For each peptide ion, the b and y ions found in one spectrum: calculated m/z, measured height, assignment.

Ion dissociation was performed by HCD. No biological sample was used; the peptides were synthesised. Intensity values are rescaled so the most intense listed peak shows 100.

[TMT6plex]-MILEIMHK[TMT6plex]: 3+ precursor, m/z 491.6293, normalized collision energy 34
• (257.171 95%) <y(2)^2>
• (322.691 31%) <y(3)^2>
• (361.211 9%) <b(1)>
• (376.276 78%) <y(1)>
• (379.233 13%) <y(4)^2>
• (443.755 2%) <y(5)^2>
• (474.295 26%) <b(2)>
• (500.297 2%) <y(6)^2>
• (513.335 99%) <y(2)>
• (549.306 3%) <b(7)^2>
• (556.839 2%) <y(7)^2>
• (587.379 27%) <b(3)>
• (644.375 31%) <y(3)>
• (716.421 100%) <b(4)>
• (757.459 5%) <y(4)>
• (829.505 42%) <b(5)>
• (886.502 1%) <y(5)>
• (960.546 14%) <b(6)>

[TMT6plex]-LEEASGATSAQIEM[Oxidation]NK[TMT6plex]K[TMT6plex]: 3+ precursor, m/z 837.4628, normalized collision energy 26
• (343.254 50%) <b(1)>
• (376.276 50%) <y(1)>
• (472.297 50%) <b(2)>
• (497.810 50%) <y(4)^2>
• (601.339 50%) <b(3)>
• (920.006 50%) <y(13)^2>
• (955.524 100%) <y(14)^2>
• (1020.046 100%) <y(15)^2>
• (1084.567 100%) <y(16)^2>

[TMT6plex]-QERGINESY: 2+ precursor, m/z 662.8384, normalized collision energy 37
• (182.081 57%) <y(1)>
• (269.113 45%) <y(2)>
• (350.701 15%) <b(4)^2>
• (358.229 34%) <b(1)>
• (407.243 8%) <b(5)^2>
• (464.264 47%) <b(6)^2>
• (487.271 41%) <b(2)>
• (528.785 100%) <b(7)^2>
• (572.301 50%) <b(8)^2>
• (643.372 12%) <b(3)>
• (700.394 5%) <b(4)>
• (813.478 9%) <b(5)>
• (838.405 28%) <y(7)>
• (927.521 15%) <b(6)>
• (967.448 20%) <y(8)>
• (1056.564 14%) <b(7)>
• (1143.596 3%) <b(8)>

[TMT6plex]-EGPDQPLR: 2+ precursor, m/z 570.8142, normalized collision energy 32
• (175.119 18%) <y(1)>
• (359.213 15%) <b(1)>
• (385.256 5%) <y(3)>
• (416.234 7%) <b(2)>
• (513.314 76%) <y(4)>
• (628.314 100%) <b(4)>
• (725.394 4%) <y(6)>
• (756.373 40%) <b(5)>
• (782.416 21%) <y(7)>
• (853.425 4%) <b(6)>
• (966.509 15%) <b(7)>

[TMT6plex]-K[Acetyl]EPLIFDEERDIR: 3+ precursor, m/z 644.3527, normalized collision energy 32
• (175.119 10%) <y(1)>
• (265.163 1%) <b(2)^2>
• (280.169 3%) <y(4)^2>
• (288.203 100%) <y(2)>
• (313.689 5%) <b(3)^2>
• (344.690 5%) <y(5)^2>
• (370.231 1%) <b(4)^2>
• (400.276 4%) <b(1)>
• (403.230 1%) <y(3)>
• (409.212 8%) <y(6)^2>
• (529.318 11%) <b(2)>
• (626.371 2%) <b(3)>
• (701.870 3%) <y(11)^2>
• (739.455 8%) <b(4)>
• (764.914 1%) <b(10)^2>
• (766.391 1%) <y(12)^2>
• (822.428 74%) <b(11)^2>
• (852.539 4%) <b(5)>
• (878.970 1%) <b(12)^2>
• (1114.635 3%) <b(7)>

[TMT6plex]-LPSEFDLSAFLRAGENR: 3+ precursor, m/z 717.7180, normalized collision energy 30
• (175.119 15%) <y(1)>
• (289.162 54%) <y(2)>
• (343.254 69%) <b(1)>
• (546.263 8%) <y(5)>
• (617.339 69%) <y(11)^2>
• (656.382 15%) <b(4)>
• (748.386 8%) <y(13)^2>
• (803.450 8%) <b(5)>
• (904.950 100%) <y(16)^2>
• (918.477 46%) <b(6)>
• (931.996 38%) <b(15)^2>
• (989.018 8%) <b(16)^2>

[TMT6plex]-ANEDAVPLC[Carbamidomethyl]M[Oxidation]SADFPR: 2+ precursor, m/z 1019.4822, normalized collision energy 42
• (175.119 33%) <y(1)>
• (272.172 24%) <y(2)>
• (301.207 23%) <b(1)>
• (415.250 15%) <b(2)>
• (419.240 79%) <y(3)>
• (534.267 3%) <y(4)>
• (544.293 13%) <b(3)>
• (605.304 7%) <y(5)>
• (659.320 100%) <b(4)>
• (692.336 5%) <y(6)>
• (730.357 59%) <b(5)>
• (829.425 35%) <b(6)>
• (926.478 2%) <b(7)>
• (1039.562 2%) <b(8)>

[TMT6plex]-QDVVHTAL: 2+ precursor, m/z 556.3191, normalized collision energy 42
• (132.102 4%) <y(1)>
• (203.139 5%) <y(2)>
• (358.229 9%) <b(1)>
• (404.729 18%) <b(5)^2>
• (441.246 5%) <y(4)>
• (455.253 8%) <b(6)^2>
• (473.256 93%) <b(2)>
• (490.772 4%) <b(7)^2>
• (572.324 100%) <b(3)>
• (671.393 98%) <b(4)>
• (808.451 2%) <b(5)>

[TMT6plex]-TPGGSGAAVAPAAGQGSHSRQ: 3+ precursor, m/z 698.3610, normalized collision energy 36
• (264.138 1%) <y(4)^2>
• (303.178 4%) <y(2)>
• (331.218 23%) <b(1)>
• (336.165 2%) <y(6)^2>
• (390.210 12%) <y(3)>
• (400.194 2%) <y(7)^2>
• (428.705 8%) <y(8)^2>
• (464.223 11%) <y(9)^2>
• (485.292 2%) <b(3)>
• (499.742 6%) <y(10)^2>
• (527.268 8%) <y(4)>
• (542.314 5%) <b(4)>
• (548.268 68%) <y(11)^2>
• (583.787 14%) <y(12)^2>
• (614.300 6%) <y(5)>
• (629.346 4%) <b(5)>
• (671.322 21%) <y(6)>
• (686.367 40%) <b(6)>
• (757.404 42%) <b(7)>
• (799.381 8%) <y(7)>
• (828.441 100%) <b(8)>
• (856.402 30%) <y(8)>
• (927.510 32%) <b(9)>
• (998.547 31%) <b(10)>
• (1095.529 83%) <y(11)>
• (1166.566 19%) <y(12)>
• (1265.635 4%) <y(13)>

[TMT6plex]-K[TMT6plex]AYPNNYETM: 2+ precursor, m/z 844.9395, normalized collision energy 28
• (150.058 3%) <y(1)>
• (251.106 7%) <y(2)>
• (516.816 7%) <b(5)^2>
• (573.837 31%) <b(6)^2>
• (587.428 7%) <b(1)>
• (655.369 36%) <b(7)^2>
• (658.465 6%) <b(2)>
• (719.890 100%) <b(8)^2>
• (770.414 49%) <b(9)^2>
• (821.529 27%) <b(3)>
• (868.351 13%) <y(7)>
• (1031.414 2%) <y(8)>
• (1032.624 2%) <b(5)>
• (1146.667 5%) <b(6)>
• (1309.730 3%) <b(7)>
• (1438.773 2%) <b(8)>

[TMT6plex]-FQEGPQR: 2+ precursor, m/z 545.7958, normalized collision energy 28
• (175.119 39%) <y(1)>
• (377.239 15%) <b(1)>
• (400.230 3%) <y(3)>
• (457.252 100%) <y(4)>
• (505.297 12%) <b(2)>
• (586.294 6%) <y(5)>
• (634.340 82%) <b(3)>
• (691.361 27%) <b(4)>
• (714.353 12%) <y(6)>
• (916.473 18%) <b(6)>

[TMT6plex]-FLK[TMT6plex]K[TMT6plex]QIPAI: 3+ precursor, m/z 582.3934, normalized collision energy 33
• (203.139 3%) <y(2)>
• (300.192 75%) <y(3)>
• (377.239 9%) <b(1)>
• (413.276 6%) <y(4)>
• (424.294 6%) <b(3)^2>
• (490.323 3%) <b(2)>
• (602.923 12%) <b(4)^2>
• (628.429 6%) <y(7)^2>
• (666.952 59%) <b(5)^2>
• (684.971 16%) <y(8)^2>
• (723.494 100%) <b(6)^2>
• (807.539 6%) <b(8)^2>